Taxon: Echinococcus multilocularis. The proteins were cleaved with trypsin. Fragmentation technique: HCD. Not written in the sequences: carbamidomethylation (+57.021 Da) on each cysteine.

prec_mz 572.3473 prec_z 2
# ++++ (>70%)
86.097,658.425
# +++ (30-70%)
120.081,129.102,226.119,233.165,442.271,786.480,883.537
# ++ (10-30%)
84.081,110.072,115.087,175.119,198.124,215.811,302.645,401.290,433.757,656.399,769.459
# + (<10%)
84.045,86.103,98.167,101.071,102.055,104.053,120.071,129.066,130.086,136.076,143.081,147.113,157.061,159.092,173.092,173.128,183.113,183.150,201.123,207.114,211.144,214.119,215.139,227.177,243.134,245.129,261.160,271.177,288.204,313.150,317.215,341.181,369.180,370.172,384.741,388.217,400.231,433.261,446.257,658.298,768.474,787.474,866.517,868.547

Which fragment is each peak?
175.119: y1 | 288.204: y2 | 401.290: y3 | 658.425: y6 | 786.480: y7 | 883.537: y8 | 442.271: y8^2 | 261.160: b2 | 271.177: y2-NH3 | 768.474: y7-H2O | 769.459: y7-NH3 | 384.741: y7-H2O^2 | 866.517: y8-NH3 | 433.757: y8-NH3^2 | 233.165: a2 | 198.124: int. PQ-CO | 226.119: int. PQ | 227.177: int. IL | 245.129: int. FP | 313.150: int. PQS | 370.172: int. PQSG | 84.045: Imm-Q-NH3 | 86.097: Imm-L/I | 101.071: Imm-Q | 120.081: Imm-F

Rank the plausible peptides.
IFPQSGILLR
Probability: 99%